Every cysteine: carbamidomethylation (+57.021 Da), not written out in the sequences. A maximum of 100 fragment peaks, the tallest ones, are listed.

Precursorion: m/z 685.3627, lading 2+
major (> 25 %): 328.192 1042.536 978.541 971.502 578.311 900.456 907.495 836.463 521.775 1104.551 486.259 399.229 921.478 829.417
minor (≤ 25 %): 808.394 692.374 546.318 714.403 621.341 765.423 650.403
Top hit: DVLAAADHLIGM[Oxidation]K
Probability correct: 99%
Mods: oxidation on M12
Molecular formula: C59H100N16O19S
Calculated monoisotopic mass: 1368.7071 Da
Precursor error: +2.7 ppm
Matched intensity: 78%
Cleavages seen: 6 of 12
Annotation:
328.19 b3
1042.54 y10
978.54 y10-CH4SO
971.50 y9
578.31 y11 2+
900.46 y8
836.46 y8-CH4SO
521.78 y10 2+
486.26 y9 2+
399.23 b4
829.42 y7
546.32 y11-CH4SO 2+
714.40 y6
650.40 y6-CH4SO

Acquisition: The specimen is from Arabidopsis thaliana. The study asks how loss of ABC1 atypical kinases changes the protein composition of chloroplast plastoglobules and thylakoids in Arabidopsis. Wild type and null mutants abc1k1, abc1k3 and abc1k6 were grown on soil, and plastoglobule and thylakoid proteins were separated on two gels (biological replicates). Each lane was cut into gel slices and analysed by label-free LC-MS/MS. Sample conditions: strain: Col-0; time: 2.5 weeks growth; medium: soil, 16 hour photoperiod. Proteins were digested with trypsin. Mass spectrometer: Q Exactive.